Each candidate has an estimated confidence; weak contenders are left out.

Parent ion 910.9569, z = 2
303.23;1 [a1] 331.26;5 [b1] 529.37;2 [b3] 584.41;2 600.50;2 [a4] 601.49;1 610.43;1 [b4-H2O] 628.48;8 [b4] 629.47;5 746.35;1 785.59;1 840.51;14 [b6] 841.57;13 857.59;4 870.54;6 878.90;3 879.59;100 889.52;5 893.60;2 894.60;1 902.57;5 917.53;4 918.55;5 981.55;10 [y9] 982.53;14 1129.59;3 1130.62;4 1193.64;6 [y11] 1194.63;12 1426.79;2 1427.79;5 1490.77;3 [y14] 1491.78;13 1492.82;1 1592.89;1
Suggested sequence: (tmt)-TPTVPDSPGYM(ox)GPTR
Reliability: good, 90%
Precursor error: +0.8 ppm
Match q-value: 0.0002
Protein's organism: Homo sapiens

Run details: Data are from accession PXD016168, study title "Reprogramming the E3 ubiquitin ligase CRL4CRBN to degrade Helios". In terms of species, the sample is from Homo sapiens. Sample conditions: run type: fraction series; strain: Jurkat; material: cells; health: T-cell acute lymphoblastic leukemia cell line; time: 4 hours; tmt channels: vehicle (DMSO) x3, ALV1 1 µM, ALV2 1 µM; fraction: 18. The peptides result from digestion with trypsin. These are CID spectra acquired on Orbitrap Fusion Lumos. Expect fragment mass errors of up to 0.5 m/z.